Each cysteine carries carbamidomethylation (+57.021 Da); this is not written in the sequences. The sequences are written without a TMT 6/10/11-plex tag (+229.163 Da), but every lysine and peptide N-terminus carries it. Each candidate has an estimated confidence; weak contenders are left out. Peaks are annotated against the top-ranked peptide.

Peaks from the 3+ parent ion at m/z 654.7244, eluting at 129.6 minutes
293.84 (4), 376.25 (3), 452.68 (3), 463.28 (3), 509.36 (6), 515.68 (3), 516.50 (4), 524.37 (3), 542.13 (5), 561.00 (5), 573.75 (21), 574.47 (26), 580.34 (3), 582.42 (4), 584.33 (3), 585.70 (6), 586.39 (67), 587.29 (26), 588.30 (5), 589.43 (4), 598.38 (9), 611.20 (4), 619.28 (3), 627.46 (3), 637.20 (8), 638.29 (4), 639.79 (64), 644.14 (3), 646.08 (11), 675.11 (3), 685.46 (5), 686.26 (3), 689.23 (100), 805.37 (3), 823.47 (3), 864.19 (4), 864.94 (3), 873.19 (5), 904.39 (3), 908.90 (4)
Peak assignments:
ion	m/z
y1	376.25
y3	586.39
y4	685.46
y12 2+	823.47
b5	805.37
b6	904.39
b7 2+	509.36
b8 2+	573.75
b9 2+	639.79
b10 2+	689.23
y3 isotope	587.29
Suggested sequence: SFMPIVLEMVPLK (99%)
Modified residues: only the fixed ones | Chemical formula: C87[13C]8H158N16[15N]2O21S2 | Backbone bonds with an ion: 8 of 12 | Observed mass: 1961.151 Da | Peptide ends: one end was not made by the enzyme

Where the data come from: The sample analysed here came from Mus musculus. Proteins were cut into peptides with trypsin. Measured on Orbitrap Fusion Lumos (CID). MS2 resolution: low (0.5 m/z tolerance).